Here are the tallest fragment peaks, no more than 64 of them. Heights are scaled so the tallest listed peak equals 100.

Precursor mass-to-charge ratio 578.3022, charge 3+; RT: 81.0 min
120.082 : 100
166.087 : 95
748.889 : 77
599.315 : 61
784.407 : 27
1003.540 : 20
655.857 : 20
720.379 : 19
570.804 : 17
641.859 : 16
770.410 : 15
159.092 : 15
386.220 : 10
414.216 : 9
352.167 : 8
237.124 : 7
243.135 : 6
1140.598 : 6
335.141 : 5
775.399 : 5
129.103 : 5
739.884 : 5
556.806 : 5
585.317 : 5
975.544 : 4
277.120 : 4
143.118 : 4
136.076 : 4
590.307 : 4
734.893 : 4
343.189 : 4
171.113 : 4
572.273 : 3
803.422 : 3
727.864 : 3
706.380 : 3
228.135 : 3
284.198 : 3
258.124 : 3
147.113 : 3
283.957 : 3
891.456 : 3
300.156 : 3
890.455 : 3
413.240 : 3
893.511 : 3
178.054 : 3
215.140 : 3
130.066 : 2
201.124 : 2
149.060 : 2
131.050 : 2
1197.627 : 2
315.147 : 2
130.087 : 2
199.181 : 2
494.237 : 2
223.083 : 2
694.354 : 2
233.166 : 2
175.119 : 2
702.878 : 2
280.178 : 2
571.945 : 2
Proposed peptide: WRYPSLSIHGIEGAF
Conf.: 75%
Other contenders: WRYPSLSLHGIEGAF, 25%
Mass alone cannot separate the I and L versions.
Measured neutral mass: 1731.885 Da
Peak labels for the leading candidate: Imm-F (120.082); Imm-Y (136.076); int(GI-CO) (143.118); Imm-W (159.092); y1 (166.087); int(GI) (171.113); int(SL) (201.124); int(IE-CO) (215.140); y2 (237.124); int(IE) (243.135); int(GIE) (300.156); b2 (343.189); b9 2+ (570.804); b10-H2O 2+ (590.307); b10 2+ (599.315); b11 2+ (655.857); b12 2+ (720.379); b13-H2O 2+ (739.884); b13 2+ (748.889); b14-H2O 2+ (775.399); b14 2+ (784.407); b6 (803.422); b7 (890.455); b7 isotope (891.456); a8 (975.544); b8 (1003.540); b9 (1140.598); b10 (1197.627)

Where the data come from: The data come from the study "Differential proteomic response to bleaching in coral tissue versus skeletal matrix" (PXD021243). Conditions of this sample: organism: Montipora capitata; material: skeletal matrix; treatment: non-bleached. The peptides result from digestion with trypsin. The peptide ions were fragmented by HCD; the mass spectrometer was Q Exactive.